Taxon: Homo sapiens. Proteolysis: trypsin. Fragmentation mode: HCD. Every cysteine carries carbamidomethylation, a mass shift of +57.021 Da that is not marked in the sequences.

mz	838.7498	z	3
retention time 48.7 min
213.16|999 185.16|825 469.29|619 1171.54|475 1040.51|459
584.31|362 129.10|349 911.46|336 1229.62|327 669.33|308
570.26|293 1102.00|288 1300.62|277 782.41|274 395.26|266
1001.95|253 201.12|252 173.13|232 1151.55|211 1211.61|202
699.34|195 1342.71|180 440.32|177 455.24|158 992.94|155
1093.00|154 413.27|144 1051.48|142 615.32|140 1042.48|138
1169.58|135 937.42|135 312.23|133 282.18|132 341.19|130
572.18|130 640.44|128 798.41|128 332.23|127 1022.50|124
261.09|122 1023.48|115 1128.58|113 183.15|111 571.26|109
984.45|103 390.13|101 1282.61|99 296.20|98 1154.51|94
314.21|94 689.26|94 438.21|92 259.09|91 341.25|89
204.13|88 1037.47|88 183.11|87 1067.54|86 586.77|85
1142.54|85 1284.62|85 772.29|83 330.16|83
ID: KVLVTVEEDDTIMEELVDNHGK as its M+1 isotope, probability 90%
Monoisotopic mass: 2512.2367 Da
Matched intensity: 41%
Bonds covered: 14 of 21
Measured neutral mass: 2513.228 Da (M+1 peak)
Stretches of unproven order: K1-L3, T5-V6, E7-D10, G21-K22
Labelled peaks:
204.13 y2
341.19 y3
455.24 y4
570.26 y5
669.33 y6
782.41 y7
911.46 y8
1040.51 y9
1171.54 y10
1284.62 y11
1037.47 y18^2
341.25 b3
440.32 b4
640.44 b6
1128.58 b10
1229.62 b11
615.32 b11^2
1342.71 b12
129.10 y1-H2O
438.21 y4-NH3
1154.51 y10-NH3
1211.61 b11-H2O
296.20 int. LVT-H2O
312.23 int. VLV
314.21 int. LVT
330.16 int. TVE
390.13 int. MEE
413.27 int. VLVT